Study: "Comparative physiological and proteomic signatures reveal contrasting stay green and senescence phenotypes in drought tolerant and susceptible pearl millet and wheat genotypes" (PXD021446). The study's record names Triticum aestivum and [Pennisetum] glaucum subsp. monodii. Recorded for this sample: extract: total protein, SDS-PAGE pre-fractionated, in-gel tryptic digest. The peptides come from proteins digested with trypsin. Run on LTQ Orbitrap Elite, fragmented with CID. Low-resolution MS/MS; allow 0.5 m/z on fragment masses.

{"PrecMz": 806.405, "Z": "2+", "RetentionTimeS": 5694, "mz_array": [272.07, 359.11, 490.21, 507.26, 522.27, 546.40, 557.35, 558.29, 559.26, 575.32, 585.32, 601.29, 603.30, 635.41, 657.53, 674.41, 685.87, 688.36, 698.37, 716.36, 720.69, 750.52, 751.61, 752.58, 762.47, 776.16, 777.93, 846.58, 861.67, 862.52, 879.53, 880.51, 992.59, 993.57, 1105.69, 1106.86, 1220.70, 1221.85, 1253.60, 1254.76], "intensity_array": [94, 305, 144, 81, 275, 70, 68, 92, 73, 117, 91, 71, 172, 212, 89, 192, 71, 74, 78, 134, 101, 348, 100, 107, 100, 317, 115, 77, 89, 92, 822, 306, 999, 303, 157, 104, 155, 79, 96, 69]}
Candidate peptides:
1) K(+43.01)GYDIIEDLYSPR (65%)
2) (+43.01)-KGYDIIEDLYSPR (25%)
Too few site-determining ions to place the modification firmly.
Peak identities (first sequence):
* 272.07 = y2
* 359.11 = y3
* 490.21 = b4-NH3
* 507.26 = b4
* 522.27 = y4
* 603.30 = b5-NH3
* 635.41 = y5
* 716.36 = b6-NH3
* 750.52 = y6
* 751.61 = y6 isotope
* 862.52 = b7
* 879.53 = y7
* 880.51 = y7 isotope
* 992.59 = y8
* 993.57 = y8 isotope
* 1105.69 = y9
* 1106.86 = y9 isotope
* 1220.70 = y10
* 1221.85 = y10 isotope
* 1253.60 = b10
* 1254.76 = b10 isotope